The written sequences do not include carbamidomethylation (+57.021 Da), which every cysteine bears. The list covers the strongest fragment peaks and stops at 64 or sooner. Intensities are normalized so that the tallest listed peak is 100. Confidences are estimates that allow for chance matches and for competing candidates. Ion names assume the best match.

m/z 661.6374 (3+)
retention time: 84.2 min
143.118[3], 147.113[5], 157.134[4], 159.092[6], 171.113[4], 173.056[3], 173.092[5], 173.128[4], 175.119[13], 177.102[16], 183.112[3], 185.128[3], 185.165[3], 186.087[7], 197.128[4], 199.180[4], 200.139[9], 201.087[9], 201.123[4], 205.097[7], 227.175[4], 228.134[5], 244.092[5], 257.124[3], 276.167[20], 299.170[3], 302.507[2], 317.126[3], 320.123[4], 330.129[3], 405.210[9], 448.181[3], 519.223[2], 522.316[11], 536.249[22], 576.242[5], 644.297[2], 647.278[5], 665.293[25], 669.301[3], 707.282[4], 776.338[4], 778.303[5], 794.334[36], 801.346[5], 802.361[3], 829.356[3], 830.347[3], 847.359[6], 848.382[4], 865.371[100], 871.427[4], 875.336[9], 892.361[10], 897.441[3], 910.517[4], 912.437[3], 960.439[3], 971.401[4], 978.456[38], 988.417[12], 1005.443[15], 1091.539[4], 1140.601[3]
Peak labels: 157.134 (int IA-CO), 173.092 (int AE-CO), 175.119 (y1), 177.102 (a2), 185.128 (int IA), 186.087 (int AN), 199.180 (int II-CO), 200.139 (int NI-CO), 201.087 (int AE), 205.097 (b2), 227.175 (int II), 228.134 (int NI), 244.092 (int DQ), 257.124 (int QQ), 276.167 (y2), 299.170 (int ANI), 317.126 (int MAN), 320.123 (b3), 330.129 (int AEE), 405.210 (y3), 448.181 (b4), 519.223 (y4-NH3), 536.249 (y4), 576.242 (b5), 647.278 (y5-H2O), 665.293 (y5), 707.282 (b6), 794.334 (y6), 847.359 (y7-H2O), 865.371 (y7), 875.336 (b8-NH3), 892.361 (b8), 960.439 (y8-H2O), 978.456 (y8), 988.417 (b9-NH3), 1005.443 (b9), 1091.539 (y9)
Matches:
#1 GFDQQMANIIAEEMETR, probability 0.99
Modified residues: none; Monoisotopic mass: 1981.8874 Da; Mass error: +1.5 ppm; Observed mass: 1981.890 Da; Residues the ladder does not order: G1-F2, A7-N8

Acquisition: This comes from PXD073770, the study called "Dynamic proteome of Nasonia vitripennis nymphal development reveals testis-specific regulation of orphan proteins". Source organism: Nasonia vitripennis. Digested with trypsin. The instrument in this experiment was Q Exactive HF.